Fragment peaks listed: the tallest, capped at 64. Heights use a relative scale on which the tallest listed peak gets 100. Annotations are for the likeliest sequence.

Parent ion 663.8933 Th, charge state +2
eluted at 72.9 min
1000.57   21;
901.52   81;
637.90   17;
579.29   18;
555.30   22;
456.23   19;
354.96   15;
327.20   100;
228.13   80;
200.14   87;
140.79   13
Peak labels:
| m/z | ion |
|---|---|
| 901.52 | y8 |
| 1000.57 | y9 |
| 228.13 | b2 |
| 327.20 | b3 |
| 200.14 | a2 |
Sequence: NLVVPPNFVSIK
Confidence: 90%
PTMs: none
Formula: C63H103N15O16
Error: +1.0 ppm
Cleavages seen: 3 of 11
Protein: Oligopeptide-binding protein AliB (aliB, P0A4G0)
Protein's organism: Streptococcus pneumoniae
Neutral mass: 1325.772 Da
Residues the ladder does not order: N1-L2, P5-K12

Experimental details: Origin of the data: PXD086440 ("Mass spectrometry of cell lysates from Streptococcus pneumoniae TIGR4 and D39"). The study's record names Streptococcus pneumoniae TIGR4 and Streptococcus pneumoniae D39. Proteolytic enzyme: trypsin. Spectra from Q Exactive HF.